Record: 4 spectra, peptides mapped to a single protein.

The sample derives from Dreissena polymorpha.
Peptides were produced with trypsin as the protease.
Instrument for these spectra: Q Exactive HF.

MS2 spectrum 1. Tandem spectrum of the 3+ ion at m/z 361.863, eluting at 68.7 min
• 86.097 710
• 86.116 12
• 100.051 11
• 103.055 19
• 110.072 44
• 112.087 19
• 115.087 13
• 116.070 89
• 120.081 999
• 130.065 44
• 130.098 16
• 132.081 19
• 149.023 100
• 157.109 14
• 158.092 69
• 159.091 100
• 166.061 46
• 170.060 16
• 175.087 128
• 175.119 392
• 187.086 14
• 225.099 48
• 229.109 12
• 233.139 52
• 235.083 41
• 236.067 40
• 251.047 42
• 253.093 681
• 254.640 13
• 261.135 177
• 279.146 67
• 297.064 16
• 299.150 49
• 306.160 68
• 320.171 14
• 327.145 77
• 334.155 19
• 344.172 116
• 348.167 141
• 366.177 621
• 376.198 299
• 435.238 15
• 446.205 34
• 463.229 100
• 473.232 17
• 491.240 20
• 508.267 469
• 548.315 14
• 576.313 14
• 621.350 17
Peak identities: 175.119 y1+; 508.267 y3+; 254.640 y3++; 621.350 y4+; 253.093 b2+; 366.177 b3+; 463.229 b4+; 576.313 b5+; 157.109 y1-H2O+; 158.092 y1-NH3+; 344.172 y2-NH3+; 491.240 y3-NH3+; 235.083 b2-H2O+; 348.167 b3-H2O+; 225.099 a2+; 435.238 a4+; 548.315 a5+; 306.160 FW-CO internal; 334.155 FW internal; 86.097 Imm-L/I; 110.072 Imm-H; 112.087 Imm-R-NH3; 120.081 Imm-F; 159.091 Imm-W
Candidates, best first:
1. DHIPLFWR [very strong, 99%]

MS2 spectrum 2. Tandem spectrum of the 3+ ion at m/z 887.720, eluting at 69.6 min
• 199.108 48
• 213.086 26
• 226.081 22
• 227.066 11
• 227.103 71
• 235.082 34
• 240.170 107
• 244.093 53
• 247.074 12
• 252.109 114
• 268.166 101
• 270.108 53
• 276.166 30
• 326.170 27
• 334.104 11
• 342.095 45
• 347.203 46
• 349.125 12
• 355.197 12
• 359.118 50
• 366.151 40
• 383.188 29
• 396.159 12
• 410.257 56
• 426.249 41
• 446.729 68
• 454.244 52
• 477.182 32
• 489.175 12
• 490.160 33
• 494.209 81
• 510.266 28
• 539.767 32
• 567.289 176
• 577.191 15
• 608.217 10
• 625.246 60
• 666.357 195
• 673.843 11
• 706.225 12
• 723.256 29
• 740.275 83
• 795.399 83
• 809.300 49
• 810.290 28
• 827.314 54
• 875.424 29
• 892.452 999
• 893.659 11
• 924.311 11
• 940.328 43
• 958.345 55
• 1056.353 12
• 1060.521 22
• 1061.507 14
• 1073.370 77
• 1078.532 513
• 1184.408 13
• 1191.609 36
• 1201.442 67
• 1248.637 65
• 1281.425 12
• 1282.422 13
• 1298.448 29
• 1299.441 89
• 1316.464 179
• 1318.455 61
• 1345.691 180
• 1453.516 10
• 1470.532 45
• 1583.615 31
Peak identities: 276.166 y2+; 347.203 y3+; 510.266 y4+; 567.289 y5+; 666.357 y6+; 795.399 y7+; 892.452 y8+; 446.729 y8++; 1078.532 y9+; 539.767 y9++; 1191.609 y10+; 1248.637 y11+; 1345.691 y12+; 252.109 b2+; 366.151 b3+; 494.209 b4+; 625.246 b5+; 740.275 b6+; 827.314 b7+; 958.345 b8+; 1073.370 b9+; 1201.442 b10+; 1316.464 b11+; 1470.532 b13+; 1583.615 b14+; 875.424 y8-NH3+; 1060.521 y9-H2O+; 1061.507 y9-NH3+; 235.082 b2-NH3+; 349.125 b3-NH3+; 477.182 b4-NH3+; 608.217 b5-NH3+; 723.256 b6-NH3+; 809.300 b7-H2O+; 810.290 b7-NH3+; 940.328 b8-H2O+; 1056.353 b9-NH3+; 1184.408 b10-NH3+; 1298.448 b11-H2O+; 1299.441 b11-NH3+; 1453.516 b13-NH3+; 199.108 PE-CO internal; 213.086 DP internal; 227.103 PE internal; 244.093 DQ internal; 247.074 MD internal; 268.166 PGI internal; 270.108 DPG internal; 326.170 PEV internal; 334.104 MDS internal; 359.118 DQD internal; 454.244 PGIW internal; 489.175 NQMD internal; 490.160 MDQD internal
Candidates, best first:
1. NHNQMDSMDQDPGIWPEVGYATR [very strong, 99%]

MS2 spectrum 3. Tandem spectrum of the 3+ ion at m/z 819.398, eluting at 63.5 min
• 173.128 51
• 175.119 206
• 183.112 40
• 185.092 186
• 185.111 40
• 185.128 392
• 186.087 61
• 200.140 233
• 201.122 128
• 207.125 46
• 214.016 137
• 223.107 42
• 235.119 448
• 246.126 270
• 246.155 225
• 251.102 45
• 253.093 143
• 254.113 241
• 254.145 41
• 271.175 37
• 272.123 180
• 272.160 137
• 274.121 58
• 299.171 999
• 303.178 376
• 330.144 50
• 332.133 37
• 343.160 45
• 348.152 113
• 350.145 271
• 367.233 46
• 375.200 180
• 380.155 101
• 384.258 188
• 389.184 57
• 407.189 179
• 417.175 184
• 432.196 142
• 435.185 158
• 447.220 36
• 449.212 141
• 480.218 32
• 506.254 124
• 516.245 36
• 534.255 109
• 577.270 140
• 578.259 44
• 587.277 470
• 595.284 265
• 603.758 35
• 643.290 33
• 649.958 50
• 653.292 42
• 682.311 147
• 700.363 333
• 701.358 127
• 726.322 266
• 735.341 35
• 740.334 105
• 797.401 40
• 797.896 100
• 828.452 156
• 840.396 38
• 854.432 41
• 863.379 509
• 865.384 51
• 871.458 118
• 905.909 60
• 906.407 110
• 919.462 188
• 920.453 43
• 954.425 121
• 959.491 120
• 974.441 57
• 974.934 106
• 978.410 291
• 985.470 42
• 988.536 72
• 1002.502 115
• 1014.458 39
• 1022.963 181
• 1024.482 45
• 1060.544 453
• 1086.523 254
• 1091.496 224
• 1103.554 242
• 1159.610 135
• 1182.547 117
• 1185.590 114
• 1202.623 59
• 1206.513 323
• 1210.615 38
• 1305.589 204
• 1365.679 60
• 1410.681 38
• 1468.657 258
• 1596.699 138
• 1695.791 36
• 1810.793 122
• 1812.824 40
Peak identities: 175.119 y1+; 303.178 y2+; 595.284 y4+; 726.322 y5+; 863.379 y6+; 432.196 y6++; 978.410 y7+; 1091.496 y8+; 1206.513 y9+; 603.758 y9++; 1305.589 y10+; 653.292 y10++; 1468.657 y11+; 1596.699 y12+; 1695.791 y13+; 1810.793 y14+; 905.909 y14++; 974.441 y15++; 1022.963 y16++; 185.128 b2+; 299.171 b3+; 988.536 b9+; 1365.679 b12+; 797.401 b14++; 577.270 y4-H2O+; 578.259 y4-NH3+; 1014.458 y16-NH3++; 271.175 a3+; 343.160 DVQ internal; 350.145 PHD internal; 449.212 PHDV internal; 480.218 HDVQ internal; 740.334 PHDVQY internal; 906.407 y14++ 13C; 974.934 y15++ 13C
Candidates, best first:
1. IANIPHDVQYVDIDHMYEQR [very strong, 99%]

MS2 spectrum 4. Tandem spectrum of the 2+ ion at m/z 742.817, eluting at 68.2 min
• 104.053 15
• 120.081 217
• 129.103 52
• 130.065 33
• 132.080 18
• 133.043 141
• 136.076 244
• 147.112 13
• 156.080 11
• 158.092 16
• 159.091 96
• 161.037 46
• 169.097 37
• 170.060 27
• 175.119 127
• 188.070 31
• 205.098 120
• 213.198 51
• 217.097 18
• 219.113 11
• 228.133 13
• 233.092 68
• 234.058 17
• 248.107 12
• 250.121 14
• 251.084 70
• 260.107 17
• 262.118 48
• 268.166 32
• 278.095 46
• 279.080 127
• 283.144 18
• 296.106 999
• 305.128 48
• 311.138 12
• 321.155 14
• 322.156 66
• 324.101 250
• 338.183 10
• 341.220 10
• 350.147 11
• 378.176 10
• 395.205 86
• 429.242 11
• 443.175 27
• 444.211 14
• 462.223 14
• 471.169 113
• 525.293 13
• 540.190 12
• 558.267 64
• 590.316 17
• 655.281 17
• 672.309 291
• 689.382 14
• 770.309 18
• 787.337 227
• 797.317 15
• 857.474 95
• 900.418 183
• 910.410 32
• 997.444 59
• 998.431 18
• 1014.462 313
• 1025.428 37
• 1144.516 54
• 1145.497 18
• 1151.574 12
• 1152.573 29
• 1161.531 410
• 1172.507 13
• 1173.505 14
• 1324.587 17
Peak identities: 175.119 y1+; 338.183 y2+; 395.205 y3+; 558.267 y4+; 672.309 y5+; 787.337 y6+; 900.418 y7+; 1014.462 y8+; 1161.531 y9+; 1324.587 y10+; 324.101 b2+; 471.169 b3+; 158.092 y1-NH3+; 321.155 y2-NH3+; 378.176 y3-NH3+; 655.281 y5-NH3+; 770.309 y6-NH3+; 997.444 y8-NH3+; 133.043 a1+; 296.106 a2+; 443.175 a3+; 228.133 NL internal; 262.118 FN internal; 283.144 YF-CO internal; 311.138 YF internal; 120.081 Imm-F; 136.076 Imm-Y
Candidates, best first:
1. C(cam)YFNLDNYGYR [very strong, 99%]

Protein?
Maltase (DPMN_083432, A0A9D3Y8W0).